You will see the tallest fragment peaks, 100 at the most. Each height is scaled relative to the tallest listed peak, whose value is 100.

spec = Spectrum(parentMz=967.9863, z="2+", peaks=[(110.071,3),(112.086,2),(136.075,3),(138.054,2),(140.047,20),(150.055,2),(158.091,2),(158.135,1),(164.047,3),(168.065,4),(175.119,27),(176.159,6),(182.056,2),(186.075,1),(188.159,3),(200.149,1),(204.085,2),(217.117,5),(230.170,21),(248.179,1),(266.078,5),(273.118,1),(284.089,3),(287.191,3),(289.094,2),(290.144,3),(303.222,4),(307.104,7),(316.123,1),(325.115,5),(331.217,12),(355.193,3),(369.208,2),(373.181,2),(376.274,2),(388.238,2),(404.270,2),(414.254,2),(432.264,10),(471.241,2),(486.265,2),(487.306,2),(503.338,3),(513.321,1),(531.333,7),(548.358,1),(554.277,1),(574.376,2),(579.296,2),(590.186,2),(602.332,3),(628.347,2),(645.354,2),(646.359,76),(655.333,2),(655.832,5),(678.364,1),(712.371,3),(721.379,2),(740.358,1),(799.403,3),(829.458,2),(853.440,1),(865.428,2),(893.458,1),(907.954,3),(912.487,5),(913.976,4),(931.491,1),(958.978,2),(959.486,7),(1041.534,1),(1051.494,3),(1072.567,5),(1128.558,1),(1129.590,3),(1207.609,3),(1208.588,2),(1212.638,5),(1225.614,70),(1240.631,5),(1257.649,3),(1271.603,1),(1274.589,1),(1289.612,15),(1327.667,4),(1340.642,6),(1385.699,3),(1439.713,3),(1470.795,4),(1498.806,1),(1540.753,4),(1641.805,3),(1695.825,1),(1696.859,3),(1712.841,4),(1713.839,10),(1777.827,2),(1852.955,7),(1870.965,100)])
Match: [TMT6plex]-TTVDPSELGQQIM[Oxidation]DR - secure, 99%
Precursor error: -1.9 ppm; Protein: VWFA domain-containing protein (NEMVEDRAFT_v1g207953, A7S7E3); Taxon: Nematostella vectensis; Observed mass: 1933.958 Da; Order not shown by the fragments: P5-E7, I12-M13
Marked peaks:
  112.09 imm R-NH3
  158.09 y1-NH3
  175.12 y1
  230.17 intact tag
  273.12 y2-NH3
  290.14 y2
  303.22 a1
  331.22 b1
  373.18 y3-CH4SO
  404.27 a2
  414.25 b2-H2O
  432.26 b2
  486.27 y4-CH4SO
  503.34 a3
  513.32 b3-H2O
  531.33 b3
  628.35 b4-H2O
  646.36 b4
  799.40 y7-CH4SO
  912.49 y8-CH4SO
  931.49 a7
  958.98 precursor-H2O(2+)
  959.49 b7
  1041.53 y9-CH4SO
  1072.57 b8
  1128.56 y10-CH4SO
  1129.59 b9
  1225.61 y11-CH4SO
  1240.63 b10-NH3
  1257.65 b10
  1271.60 y11-H2O
  1289.61 y11
  1340.64 y12-CH4SO
  1385.70 b11
  1439.71 y13-CH4SO
  1540.75 y14-CH4SO
  1696.86 b14-CH4SO

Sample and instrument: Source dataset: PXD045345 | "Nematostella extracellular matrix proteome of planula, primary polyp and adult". The sample was obtained from Nematostella vectensis. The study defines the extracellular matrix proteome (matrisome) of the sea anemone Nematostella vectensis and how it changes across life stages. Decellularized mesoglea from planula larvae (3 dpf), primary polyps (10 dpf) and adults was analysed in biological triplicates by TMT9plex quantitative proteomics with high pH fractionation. Proteins were subjected to digestion with trypsin. Instrument = Q Exactive.